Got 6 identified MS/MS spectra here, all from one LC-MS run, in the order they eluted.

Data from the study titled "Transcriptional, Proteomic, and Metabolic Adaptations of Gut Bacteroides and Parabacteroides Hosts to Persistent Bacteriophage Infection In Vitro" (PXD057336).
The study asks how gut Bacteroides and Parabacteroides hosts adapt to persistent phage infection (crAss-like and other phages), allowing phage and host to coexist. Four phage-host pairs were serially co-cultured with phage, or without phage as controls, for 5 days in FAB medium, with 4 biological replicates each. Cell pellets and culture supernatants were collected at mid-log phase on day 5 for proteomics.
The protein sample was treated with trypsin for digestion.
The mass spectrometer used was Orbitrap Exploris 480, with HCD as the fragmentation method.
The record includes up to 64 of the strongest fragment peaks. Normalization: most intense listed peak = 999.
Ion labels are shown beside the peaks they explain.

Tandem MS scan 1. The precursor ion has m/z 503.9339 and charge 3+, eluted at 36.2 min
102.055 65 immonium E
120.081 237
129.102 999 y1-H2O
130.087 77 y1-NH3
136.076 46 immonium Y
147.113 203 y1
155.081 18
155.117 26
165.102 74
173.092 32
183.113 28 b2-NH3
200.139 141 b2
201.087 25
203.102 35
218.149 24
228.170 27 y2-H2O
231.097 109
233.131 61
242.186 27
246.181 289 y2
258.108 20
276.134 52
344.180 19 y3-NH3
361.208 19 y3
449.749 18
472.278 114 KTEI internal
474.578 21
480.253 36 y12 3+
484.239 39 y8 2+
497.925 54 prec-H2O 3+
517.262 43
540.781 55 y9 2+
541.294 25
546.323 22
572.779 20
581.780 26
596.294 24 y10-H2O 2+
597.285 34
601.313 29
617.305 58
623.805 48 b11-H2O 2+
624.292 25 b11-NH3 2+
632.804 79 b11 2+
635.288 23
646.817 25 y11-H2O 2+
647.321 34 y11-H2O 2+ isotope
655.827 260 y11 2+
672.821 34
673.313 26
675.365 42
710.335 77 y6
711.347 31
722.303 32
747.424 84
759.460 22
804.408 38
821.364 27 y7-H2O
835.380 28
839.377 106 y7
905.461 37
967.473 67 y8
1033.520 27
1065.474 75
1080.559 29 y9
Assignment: AKTEIKEGYEDVK (99%)
Apparently also in the isolation window: FQAEGATEEEAKAK, 3+, precursor 503.58. Ions: y2 218.149, b2 276.134, y5 546.323, y6 675.365, y7 804.408, y8 905.461, y10 1033.520

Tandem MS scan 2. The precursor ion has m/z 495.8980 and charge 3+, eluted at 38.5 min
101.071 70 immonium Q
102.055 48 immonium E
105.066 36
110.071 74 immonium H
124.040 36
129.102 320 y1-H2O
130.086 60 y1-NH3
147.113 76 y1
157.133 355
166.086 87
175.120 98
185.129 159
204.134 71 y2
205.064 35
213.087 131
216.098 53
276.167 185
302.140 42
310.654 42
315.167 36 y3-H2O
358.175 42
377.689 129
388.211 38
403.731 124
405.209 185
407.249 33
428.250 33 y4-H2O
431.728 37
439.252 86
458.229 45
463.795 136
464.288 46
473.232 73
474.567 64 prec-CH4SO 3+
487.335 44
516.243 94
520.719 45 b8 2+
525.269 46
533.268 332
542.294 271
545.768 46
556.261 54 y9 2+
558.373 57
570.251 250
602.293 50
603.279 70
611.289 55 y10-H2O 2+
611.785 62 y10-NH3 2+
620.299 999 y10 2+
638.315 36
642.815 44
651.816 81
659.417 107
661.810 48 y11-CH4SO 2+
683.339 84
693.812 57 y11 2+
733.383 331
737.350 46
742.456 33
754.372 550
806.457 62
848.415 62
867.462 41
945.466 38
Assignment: VM[+15.9949]QHEFDHLEGK (99%)
Apparently also in the isolation window: LAM[+15.9949]TAAIRK, 2+, precursor 495.79. Ions: b2 185.129, y4 487.335, y5 558.373, y6 659.417, y7 806.457

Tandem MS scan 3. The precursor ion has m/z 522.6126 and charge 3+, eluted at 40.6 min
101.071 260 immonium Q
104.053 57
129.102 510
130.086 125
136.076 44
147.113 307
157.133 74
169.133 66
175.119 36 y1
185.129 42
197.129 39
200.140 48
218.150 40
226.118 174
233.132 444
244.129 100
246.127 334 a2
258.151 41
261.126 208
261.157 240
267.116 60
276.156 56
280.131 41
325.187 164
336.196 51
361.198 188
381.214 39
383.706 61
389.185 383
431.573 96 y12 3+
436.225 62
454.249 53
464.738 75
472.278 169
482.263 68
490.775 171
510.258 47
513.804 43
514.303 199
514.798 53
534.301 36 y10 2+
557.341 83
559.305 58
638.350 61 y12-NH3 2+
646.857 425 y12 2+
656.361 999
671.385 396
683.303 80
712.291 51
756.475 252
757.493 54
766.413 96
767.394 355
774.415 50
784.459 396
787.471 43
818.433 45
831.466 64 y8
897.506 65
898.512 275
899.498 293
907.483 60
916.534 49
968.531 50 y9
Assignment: C[+57.0215]IPQVHGATKDAIR (90%)
Apparently also in the isolation window: M[+15.9949]LQPSPVEK, 2+, precursor 522.77. Ions: y1 147.113, b2 261.126, y2 276.156, b3 389.185, y4 472.278, y5 559.305, y6 656.361, y8 897.506

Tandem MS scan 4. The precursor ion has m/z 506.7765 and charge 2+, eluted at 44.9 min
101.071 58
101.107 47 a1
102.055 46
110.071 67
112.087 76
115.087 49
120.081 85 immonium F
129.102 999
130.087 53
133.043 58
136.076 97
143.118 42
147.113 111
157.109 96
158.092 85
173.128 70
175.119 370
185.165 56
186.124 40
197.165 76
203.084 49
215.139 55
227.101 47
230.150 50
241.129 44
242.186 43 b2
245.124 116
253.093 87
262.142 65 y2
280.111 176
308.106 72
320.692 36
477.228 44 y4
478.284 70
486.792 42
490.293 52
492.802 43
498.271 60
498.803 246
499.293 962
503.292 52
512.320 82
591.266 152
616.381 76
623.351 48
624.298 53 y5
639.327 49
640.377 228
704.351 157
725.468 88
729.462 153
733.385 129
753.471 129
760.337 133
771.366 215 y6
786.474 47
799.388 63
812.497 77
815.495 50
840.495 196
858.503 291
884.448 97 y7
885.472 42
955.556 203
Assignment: KIFFNTKD (90%)

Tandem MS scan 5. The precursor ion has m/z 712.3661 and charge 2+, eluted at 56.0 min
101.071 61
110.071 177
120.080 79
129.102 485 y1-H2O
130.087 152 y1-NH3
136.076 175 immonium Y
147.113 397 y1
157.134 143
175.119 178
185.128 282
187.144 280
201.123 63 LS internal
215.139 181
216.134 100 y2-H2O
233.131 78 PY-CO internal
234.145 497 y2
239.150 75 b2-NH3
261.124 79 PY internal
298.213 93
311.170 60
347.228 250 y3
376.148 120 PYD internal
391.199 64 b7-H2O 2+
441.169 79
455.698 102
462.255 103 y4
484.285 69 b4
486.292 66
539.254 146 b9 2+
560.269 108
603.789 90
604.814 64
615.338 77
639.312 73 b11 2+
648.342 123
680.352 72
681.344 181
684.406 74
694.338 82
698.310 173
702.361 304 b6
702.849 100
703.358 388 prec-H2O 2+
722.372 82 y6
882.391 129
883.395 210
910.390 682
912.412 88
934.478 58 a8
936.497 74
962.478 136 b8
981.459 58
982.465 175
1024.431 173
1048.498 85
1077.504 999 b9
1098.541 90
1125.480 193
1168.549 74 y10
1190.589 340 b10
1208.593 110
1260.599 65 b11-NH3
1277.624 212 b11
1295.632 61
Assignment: VRVEMSPYDLSK (99%)
Apparently also in the isolation window: ALLTNPDGSYTDR, 2+, precursor 711.85. Ions: y1 175.119, b2 185.128, b3 298.213, y6 698.310, y8 910.390, y9 1024.431, y10 1125.480

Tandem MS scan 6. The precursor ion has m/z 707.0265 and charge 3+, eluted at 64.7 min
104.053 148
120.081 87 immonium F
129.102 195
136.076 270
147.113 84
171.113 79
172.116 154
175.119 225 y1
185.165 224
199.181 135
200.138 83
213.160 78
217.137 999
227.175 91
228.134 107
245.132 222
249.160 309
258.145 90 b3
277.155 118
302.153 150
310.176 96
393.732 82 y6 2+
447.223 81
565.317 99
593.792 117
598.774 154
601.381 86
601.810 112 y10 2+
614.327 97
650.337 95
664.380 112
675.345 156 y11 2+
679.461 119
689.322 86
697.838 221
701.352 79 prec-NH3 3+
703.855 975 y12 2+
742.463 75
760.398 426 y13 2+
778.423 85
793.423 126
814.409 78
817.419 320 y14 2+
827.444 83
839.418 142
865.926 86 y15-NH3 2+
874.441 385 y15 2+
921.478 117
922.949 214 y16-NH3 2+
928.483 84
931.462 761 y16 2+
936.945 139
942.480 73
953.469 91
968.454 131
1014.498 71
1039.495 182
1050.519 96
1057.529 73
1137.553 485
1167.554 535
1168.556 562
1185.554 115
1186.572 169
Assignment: SGINNNLGFTEADRVENIR (90%)
Apparently also in the isolation window: MIGAAETELADYK, 2+, precursor 706.34. Ions: y1 147.113, b2 245.132, b3 302.153, y2 310.176, y7 839.418, y8 968.454, y9 1039.495, y11 1167.554